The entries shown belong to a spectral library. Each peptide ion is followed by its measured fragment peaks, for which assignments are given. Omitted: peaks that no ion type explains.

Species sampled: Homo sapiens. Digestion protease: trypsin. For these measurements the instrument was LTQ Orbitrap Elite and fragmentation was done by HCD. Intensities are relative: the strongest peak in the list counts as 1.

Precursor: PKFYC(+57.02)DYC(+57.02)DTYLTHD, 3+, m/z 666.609
110.072 <0.41> = Imm-H
120.081 <0.16> = Imm-F
133.043 <0.34> = Imm-C(cam)
136.076 <1.00> = Imm-Y
226.156 <0.19> = b2
239.114 <0.06> = internal-TH
253.094 <0.06> = y2-H2O
271.105 <0.53> = y2
276.066 <0.13> = internal-C(+57.02)D
372.152 <0.21> = y3
373.225 <0.11> = b3
439.129 <0.08> = internal-YC(+57.02)D
485.238 <0.09> = y4
648.301 <0.08> = y5
811.346 <0.15> = b6
Confidence in the match: 99%